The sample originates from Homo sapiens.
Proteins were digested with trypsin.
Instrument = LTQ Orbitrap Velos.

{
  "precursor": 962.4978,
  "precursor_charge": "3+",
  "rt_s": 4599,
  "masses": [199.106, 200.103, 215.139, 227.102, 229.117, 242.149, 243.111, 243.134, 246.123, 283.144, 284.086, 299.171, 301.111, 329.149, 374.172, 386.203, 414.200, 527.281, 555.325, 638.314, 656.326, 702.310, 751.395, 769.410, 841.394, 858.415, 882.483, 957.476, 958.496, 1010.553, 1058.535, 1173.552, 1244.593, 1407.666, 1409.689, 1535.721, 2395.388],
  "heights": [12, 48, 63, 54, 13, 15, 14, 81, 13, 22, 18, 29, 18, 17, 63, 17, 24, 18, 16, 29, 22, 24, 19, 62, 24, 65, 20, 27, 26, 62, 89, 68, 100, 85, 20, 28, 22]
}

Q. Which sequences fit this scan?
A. {"LEIGQDLIQVAVAQYADTVRPEFYF": "99%"}

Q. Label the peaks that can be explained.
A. 199.106 [internal-PE-CO], 200.103 [internal-AQ], 215.139 [a2], 227.102 [internal-PE], 229.117 [internal-DL], 242.149 [internal-IQ], 243.134 [b2], 299.171 [internal-IGQ], 329.149 [y2], 374.172 [internal-PEF], 414.200 [internal-IGQD], 638.314 [b6-H2O], 656.326 [b6], 702.310 [y5], 751.395 [b7-H2O], 769.410 [b7], 841.394 [y6-NH3], 858.415 [y6], 882.483 [b8], 957.476 [y7], 1010.553 [b9], 1058.535 [y8], 1173.552 [y9], 1244.593 [y10], 1407.666 [y11], 1535.721 [y12]